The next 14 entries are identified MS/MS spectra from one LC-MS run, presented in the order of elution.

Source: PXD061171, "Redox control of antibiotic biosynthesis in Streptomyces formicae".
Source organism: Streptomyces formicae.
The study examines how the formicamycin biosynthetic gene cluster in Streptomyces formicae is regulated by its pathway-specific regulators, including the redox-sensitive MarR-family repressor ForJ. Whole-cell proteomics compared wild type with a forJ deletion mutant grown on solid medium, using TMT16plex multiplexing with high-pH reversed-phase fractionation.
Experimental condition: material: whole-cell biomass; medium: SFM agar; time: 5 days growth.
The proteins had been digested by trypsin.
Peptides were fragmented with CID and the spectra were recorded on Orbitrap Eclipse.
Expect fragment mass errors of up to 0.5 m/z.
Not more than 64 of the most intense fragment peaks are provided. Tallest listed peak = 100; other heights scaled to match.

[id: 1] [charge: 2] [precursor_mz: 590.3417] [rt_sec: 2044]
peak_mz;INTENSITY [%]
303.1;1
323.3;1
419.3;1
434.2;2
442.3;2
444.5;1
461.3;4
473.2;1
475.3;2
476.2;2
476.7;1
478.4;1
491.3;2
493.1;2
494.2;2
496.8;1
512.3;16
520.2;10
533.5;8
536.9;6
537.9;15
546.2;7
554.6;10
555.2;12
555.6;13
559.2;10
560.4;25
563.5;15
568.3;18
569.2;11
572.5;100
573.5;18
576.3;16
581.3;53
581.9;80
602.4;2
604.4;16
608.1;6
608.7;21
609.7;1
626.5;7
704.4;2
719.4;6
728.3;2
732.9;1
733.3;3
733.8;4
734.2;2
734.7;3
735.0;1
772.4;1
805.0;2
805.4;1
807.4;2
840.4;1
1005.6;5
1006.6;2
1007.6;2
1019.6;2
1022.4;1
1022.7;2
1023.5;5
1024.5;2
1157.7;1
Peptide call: [TMTpro]-RDLTSAGR (prob. 99%)
Peaks accounted for: 581.3: p-H2O 2+, 576.3: b2, 604.4: y6, 559.2: b2-NH3, 719.4: y7, 1005.6: b7, 461.3: b1, 1006.6: b7 iso1

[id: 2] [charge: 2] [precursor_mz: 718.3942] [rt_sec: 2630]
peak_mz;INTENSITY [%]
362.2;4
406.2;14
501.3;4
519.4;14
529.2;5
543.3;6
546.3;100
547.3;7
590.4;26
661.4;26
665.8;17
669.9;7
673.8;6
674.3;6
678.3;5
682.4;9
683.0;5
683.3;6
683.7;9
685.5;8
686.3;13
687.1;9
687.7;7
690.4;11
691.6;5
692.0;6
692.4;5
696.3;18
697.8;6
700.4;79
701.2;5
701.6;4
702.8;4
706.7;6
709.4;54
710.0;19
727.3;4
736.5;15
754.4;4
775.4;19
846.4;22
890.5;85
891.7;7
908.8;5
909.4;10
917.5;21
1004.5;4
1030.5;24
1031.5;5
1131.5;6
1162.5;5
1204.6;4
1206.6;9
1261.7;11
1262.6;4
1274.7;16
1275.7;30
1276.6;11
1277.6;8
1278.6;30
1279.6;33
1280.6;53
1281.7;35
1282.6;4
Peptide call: [TMTpro]-TLAAGGDNGTVR (prob. 99%)
Peaks accounted for: 546.3: y5, 890.5: b7, 700.4: b5-H2O, 709.4: p-H2O 2+, 661.4: b4 or y6, 590.4: b3, 1030.5: y11, 846.4: y9, 917.5: y10, 775.4: y8, 406.2: b1, 519.4: b2, 1261.7: b11, 690.4: a5, 891.7: b7 iso1, 547.3: y5 iso1, 529.2: y5-NH3, 1162.5: b10, 1031.5: y11 iso1, 1004.5: b8, 501.3: b2-H2O, 1262.6: b11 iso1

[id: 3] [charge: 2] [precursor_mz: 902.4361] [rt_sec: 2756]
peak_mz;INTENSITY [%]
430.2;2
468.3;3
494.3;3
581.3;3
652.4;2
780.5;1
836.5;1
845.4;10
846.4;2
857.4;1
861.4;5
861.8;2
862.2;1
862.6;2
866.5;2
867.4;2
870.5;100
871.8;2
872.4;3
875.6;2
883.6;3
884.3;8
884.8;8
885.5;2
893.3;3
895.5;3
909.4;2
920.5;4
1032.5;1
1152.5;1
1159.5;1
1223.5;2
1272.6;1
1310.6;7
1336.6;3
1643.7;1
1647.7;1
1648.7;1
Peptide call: [TMTpro]-YIAQDHYDTAM[Oxidation]R (prob. 90%)
Peaks accounted for: 1310.6: b8, 895.5: b5, 494.3: y4, 893.3: p-H2O 2+, 468.3: b1, 581.3: b2, 1336.6: y11, 1223.5: y10, 909.4: y7, 652.4: b3, 780.5: b4

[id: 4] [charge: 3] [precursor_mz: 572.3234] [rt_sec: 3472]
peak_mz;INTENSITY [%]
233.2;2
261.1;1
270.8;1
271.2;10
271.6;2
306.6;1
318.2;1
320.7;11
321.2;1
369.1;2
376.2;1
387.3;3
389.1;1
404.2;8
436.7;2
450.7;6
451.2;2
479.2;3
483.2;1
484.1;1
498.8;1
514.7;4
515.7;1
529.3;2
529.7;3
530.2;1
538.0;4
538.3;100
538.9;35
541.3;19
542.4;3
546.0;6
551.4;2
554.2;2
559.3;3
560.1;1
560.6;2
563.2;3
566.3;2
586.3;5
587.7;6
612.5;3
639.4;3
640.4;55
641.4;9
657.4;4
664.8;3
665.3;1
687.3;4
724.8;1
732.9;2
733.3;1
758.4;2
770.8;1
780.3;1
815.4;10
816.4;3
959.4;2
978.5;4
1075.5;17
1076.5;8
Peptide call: [TMTpro]-VHVPYGAQGDIVR (prob. 99%)
Peaks accounted for: 538.3: y10 2+, 640.4: b3, 541.3: b2, 1075.5: y10, 320.7: b3 2+, 271.2: b2 2+, 815.4: y8, 641.4: b3 iso1, 1076.5: y10 iso1, 404.2: b1, 450.7: b5 2+, 587.7: y11 2+, 687.3: y6, 514.7: b7 2+, 978.5: y9, 612.5: a3, 559.3: y5, 387.3: y3, 664.8: b10 2+, 479.2: b6 2+, 816.4: y8 iso1, 758.4: y7

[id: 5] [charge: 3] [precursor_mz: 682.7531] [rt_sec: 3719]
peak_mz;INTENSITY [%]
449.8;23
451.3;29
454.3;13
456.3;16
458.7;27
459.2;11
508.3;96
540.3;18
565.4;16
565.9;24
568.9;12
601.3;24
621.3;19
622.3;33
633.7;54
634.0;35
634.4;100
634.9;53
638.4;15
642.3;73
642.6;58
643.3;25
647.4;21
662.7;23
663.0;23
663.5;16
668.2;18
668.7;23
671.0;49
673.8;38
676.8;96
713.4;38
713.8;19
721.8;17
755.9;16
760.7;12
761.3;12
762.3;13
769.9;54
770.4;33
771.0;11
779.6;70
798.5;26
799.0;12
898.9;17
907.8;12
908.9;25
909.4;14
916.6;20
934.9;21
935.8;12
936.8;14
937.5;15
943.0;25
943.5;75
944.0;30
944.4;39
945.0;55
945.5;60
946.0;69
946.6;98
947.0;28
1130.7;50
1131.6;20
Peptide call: [TMTpro]-NRPLVFVHTGIGK[TMTpro] (prob. 90%)
Peaks accounted for: 634.4: b8 2+, 676.8: p-H2O 3+, 508.3: y2, 779.6: y5, 769.9: b11 2+, 1130.7: b7, 713.4: b10 2+, 451.3: y1, 458.7: y6 2+, 798.5: b12 2+, 565.9: b7 2+, 1131.6: b7 iso1, 916.6: y6, 621.3: y3

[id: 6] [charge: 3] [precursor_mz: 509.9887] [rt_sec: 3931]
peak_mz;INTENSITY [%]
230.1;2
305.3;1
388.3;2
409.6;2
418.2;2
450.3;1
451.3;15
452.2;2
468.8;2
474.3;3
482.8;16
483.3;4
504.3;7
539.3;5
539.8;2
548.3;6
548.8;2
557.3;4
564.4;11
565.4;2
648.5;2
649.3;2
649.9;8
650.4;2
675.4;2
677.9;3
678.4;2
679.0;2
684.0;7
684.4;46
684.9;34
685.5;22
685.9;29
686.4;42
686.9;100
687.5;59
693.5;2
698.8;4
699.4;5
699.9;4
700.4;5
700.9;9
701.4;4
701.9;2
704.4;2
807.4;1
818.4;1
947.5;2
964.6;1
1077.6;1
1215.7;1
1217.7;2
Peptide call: [TMTpro]-RIFNELK[TMTpro] (prob. 90%)
Peaks accounted for: 482.8: b5 2+, 451.3: y1, 564.4: y2, 539.3: b6 2+, 557.3: b2-NH3, 675.4: y3-H2O, 704.4: b3-NH3, 468.8: y5-H2O 2+, 418.2: b4 2+, 452.2: y1 iso1, 565.4: y2 iso1, 807.4: y4, 1077.6: b6, 964.6: b5

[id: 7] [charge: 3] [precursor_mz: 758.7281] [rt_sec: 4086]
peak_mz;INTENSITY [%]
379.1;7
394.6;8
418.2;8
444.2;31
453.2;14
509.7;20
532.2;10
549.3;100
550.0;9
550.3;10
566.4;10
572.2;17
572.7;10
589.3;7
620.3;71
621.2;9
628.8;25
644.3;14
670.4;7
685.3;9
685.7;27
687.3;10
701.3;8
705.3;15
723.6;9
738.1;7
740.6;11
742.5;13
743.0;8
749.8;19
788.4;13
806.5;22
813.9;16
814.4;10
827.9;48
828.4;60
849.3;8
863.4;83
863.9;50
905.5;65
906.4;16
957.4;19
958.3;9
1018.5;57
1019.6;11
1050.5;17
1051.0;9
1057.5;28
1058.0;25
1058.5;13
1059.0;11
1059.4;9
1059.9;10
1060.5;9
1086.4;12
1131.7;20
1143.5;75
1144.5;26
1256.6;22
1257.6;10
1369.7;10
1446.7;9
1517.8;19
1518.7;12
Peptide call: [TMTpro]-LGDDTVLIGEEAHAPYNR (prob. 99%)
Peaks accounted for: 549.3: y4, 863.4: b14 2+, 1143.5: y10, 620.3: y5, 905.5: b6, 828.4: y7, 1018.5: b7, 827.9: b13 2+, 685.7: y12 2+, 1144.5: y10 iso1, 628.8: y11 2+, 806.5: b5, 1256.6: y11, 1131.7: b8, 1517.8: b12, 957.4: y8, 1050.5: b17 2+, 906.4: b6 iso1, 705.3: b4, 788.4: b5-H2O, 1086.4: y9, 1518.7: b12 iso1, 1019.6: b7 iso1, 687.3: b4-H2O, 572.7: y10 2+, 1257.6: y11 iso1, 1369.7: y12, 958.3: y8 iso1, 1446.7: b11, 621.2: y5 iso1, 418.2: b1, 379.1: y6 2+

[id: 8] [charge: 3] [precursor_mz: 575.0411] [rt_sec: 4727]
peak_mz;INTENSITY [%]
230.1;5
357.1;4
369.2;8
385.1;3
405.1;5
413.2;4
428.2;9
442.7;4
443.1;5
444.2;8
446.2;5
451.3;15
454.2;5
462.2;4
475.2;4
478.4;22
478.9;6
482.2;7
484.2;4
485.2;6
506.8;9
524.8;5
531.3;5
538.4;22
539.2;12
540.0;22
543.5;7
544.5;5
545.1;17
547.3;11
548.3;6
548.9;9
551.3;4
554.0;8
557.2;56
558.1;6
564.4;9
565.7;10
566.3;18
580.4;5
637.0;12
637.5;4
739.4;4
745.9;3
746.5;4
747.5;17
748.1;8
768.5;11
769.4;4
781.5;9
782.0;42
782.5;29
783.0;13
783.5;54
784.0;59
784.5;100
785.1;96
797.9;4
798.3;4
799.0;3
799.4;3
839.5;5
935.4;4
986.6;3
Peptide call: [TMTpro]-K[TMTpro]FAGFLK[TMTpro] (prob. 90%)
Peaks accounted for: 478.4: b3 2+, 451.3: y1, 637.0: b6 2+, 768.5: y4, 547.3: y2-NH3, 564.4: y2, 506.8: b4 2+, 839.5: y5, 580.4: b5 2+, 769.4: y4 iso1, 986.6: y6

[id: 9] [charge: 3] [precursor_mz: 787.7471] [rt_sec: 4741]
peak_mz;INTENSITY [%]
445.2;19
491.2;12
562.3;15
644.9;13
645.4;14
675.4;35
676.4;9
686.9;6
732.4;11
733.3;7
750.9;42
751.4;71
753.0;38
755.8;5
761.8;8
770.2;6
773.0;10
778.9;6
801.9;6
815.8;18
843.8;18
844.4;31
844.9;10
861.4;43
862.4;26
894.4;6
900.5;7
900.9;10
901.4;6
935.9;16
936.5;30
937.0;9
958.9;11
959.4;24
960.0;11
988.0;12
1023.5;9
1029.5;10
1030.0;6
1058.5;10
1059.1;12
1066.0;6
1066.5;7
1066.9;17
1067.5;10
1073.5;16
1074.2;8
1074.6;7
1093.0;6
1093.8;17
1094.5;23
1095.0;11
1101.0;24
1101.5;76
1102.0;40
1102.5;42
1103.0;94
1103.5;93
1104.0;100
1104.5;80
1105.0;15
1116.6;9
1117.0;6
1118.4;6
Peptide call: [TMTpro]-WALPGGFVRPDESAEGAAAR (prob. 99%)
Peaks accounted for: 861.4: y9, 750.9: b11 2+, 675.4: b3, 844.4: y17 2+, 862.4: y9 iso1, 1094.5: b19 2+, 445.2: y5, 815.8: b12 2+, 1073.5: y11, 935.9: y19 2+, 562.3: b2, 645.4: y7, 644.9: b9 2+, 988.0: b16 2+, 491.2: b1, 958.9: b15 2+, 732.4: y8, 900.9: y18 2+, 1058.5: b18 2+, 1023.5: b17 2+, 676.4: b3 iso1, 894.4: b14 2+

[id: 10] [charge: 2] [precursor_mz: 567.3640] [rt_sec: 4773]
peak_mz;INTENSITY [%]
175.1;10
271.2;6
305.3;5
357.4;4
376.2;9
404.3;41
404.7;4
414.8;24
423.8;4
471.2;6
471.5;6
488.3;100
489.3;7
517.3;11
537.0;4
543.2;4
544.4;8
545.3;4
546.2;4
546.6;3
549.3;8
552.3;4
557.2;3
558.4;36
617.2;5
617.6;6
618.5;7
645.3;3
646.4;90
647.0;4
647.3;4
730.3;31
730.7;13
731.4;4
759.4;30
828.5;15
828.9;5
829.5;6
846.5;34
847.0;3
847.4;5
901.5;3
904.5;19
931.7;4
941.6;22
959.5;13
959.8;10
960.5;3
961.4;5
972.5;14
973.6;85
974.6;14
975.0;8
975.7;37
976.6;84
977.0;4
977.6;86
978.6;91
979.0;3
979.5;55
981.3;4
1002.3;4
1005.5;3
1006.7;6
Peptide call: [TMTpro]-VLELSLR (prob. 99%)
Peaks accounted for: 488.3: y4, 646.4: b3, 404.3: b1, 558.4: p-H2O 2+, 846.5: b5, 730.3: y6, 759.4: b4, 941.6: b6-H2O, 828.5: b5-H2O, 959.5: b6, 517.3: b2, 175.1: y1, 376.2: a1, 618.5: a3, 271.2: y2-NH3, 471.2: y4-NH3

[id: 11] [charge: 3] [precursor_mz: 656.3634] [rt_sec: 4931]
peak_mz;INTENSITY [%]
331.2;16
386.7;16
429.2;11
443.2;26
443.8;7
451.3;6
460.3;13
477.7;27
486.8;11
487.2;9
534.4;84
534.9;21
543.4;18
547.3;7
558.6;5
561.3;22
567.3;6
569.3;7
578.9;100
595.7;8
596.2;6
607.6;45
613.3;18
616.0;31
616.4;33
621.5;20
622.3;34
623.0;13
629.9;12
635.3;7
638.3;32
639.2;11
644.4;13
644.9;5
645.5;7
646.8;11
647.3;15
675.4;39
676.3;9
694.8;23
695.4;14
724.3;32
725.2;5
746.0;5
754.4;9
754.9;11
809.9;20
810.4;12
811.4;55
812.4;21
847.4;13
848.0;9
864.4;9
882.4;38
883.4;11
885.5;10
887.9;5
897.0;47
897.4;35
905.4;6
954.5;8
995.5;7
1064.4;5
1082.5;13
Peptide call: [TMTpro]-LEQPLSLASYTEGVR (prob. 99%)
Peaks accounted for: 578.9: b8 2+, 534.4: b7-H2O 2+, 811.4: y7, 897.0: b14 2+, 675.4: b3, 882.4: y8, 622.3: b9 2+, 724.3: y6, 443.2: y4-NH3 or b5 2+, 561.3: y5, 812.4: y7 iso1, 809.9: b12-H2O 2+, 543.4: b7 2+ or y5-H2O, 331.2: y3, 460.3: y4, 1082.5: y10, 847.4: b13 2+, 883.4: y8 iso1, 754.9: b11 2+, 646.8: y12 2+, 885.5: b5, 676.3: b3 iso1, 954.5: b6-H2O, 995.5: y9, 547.3: b2, 725.2: y6 iso1, 887.9: b14-H2O 2+

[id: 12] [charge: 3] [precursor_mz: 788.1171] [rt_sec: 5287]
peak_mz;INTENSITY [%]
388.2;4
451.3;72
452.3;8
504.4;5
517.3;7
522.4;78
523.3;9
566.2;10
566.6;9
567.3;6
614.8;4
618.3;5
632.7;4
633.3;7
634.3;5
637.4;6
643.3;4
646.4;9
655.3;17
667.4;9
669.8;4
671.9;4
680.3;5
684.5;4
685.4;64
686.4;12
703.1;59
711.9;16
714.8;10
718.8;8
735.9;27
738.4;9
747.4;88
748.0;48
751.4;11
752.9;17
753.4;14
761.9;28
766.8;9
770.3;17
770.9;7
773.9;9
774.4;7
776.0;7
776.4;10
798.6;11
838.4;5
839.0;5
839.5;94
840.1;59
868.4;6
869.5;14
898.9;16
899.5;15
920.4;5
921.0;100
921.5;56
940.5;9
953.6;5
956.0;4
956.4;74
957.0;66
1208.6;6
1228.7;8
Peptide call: [TMTpro]-VLTTTDSDATLAALYAK[TMTpro] (prob. 99%)
Peaks accounted for: 921.0: b15 2+, 839.5: b14 2+, 747.4: b12 2+, 522.4: y2, 956.4: b16 2+, 451.3: y1, 685.4: y3, 703.1: b11-H2O 2+, 655.3: b10 2+, 711.9: b11 2+, 869.5: y5, 686.4: y3 iso1, 798.6: y4, 714.8: y11 2+, 773.9: b13-H2O 2+, 940.5: y6, 523.3: y2 iso1, 667.4: y3-H2O, 646.4: b10-H2O 2+, 738.4: b12-H2O 2+, 452.3: y1 iso1, 517.3: b2, 1208.6: b9, 504.4: y2-H2O, 618.3: b3

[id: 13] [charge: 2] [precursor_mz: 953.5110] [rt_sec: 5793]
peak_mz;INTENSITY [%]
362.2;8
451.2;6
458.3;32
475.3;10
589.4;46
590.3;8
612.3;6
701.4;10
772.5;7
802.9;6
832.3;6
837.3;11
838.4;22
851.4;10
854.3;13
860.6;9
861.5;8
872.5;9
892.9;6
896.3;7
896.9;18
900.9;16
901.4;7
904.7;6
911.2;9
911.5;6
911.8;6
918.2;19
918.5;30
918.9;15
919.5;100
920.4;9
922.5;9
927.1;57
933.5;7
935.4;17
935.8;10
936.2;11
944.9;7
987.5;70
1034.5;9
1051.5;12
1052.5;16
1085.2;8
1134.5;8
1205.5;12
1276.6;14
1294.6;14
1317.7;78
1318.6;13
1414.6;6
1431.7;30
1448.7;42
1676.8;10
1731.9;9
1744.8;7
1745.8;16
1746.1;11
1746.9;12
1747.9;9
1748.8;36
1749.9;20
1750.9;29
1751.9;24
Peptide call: [TMTpro]-GLNPWDFAAGDLVAR (prob. 99%)
Peaks accounted for: 919.5: y9, 1317.7: y12, 987.5: b6, 589.4: b3, 1448.7: b11, 458.3: y4, 1431.7: y13, 1276.6: b9, 854.3: b5-H2O, 1318.6: y12 iso1, 1205.5: b8, 475.3: b2, 701.4: y7, 920.4: y9 iso1, 1731.9: b14, 1034.5: y10, 872.5: b5, 590.3: b3 iso1, 1134.5: b7, 362.2: b1, 772.5: y8, 901.4: y9-H2O, 451.2: y9-H2O 2+, 612.3: y6-H2O, 1414.6: y13-NH3

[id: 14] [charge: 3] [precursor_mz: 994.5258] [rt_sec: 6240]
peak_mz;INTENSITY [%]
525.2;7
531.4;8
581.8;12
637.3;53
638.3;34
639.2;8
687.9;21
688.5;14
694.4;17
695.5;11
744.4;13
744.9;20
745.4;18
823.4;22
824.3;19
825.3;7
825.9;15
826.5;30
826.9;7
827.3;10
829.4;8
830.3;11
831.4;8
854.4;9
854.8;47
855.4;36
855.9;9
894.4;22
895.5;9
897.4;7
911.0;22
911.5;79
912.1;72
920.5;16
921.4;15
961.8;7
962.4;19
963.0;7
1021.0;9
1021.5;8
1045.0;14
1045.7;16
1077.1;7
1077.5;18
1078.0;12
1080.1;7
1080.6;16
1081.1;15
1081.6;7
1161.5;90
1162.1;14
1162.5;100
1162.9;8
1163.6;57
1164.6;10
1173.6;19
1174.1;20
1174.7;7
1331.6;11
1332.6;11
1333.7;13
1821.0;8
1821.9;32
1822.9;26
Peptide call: [TMTpro]-ILYPEPATQGLYGIPGLAWPDSYR (prob. 90%)
Peaks accounted for: 1161.5: y10, 911.5: b14 2+, 637.3: y5, 854.8: b13 2+, 826.5: b12 2+, 894.4: y7, 823.4: y6, 687.9: b10 2+, 1173.6: b19 2+, 694.4: b3, 1080.6: b18 2+, 920.5: b5, 1045.0: b17 2+, 744.4: b11 2+, 1331.6: y12, 895.5: y7 iso1, 1821.0: b14, 531.4: b2, 897.4: y16 2+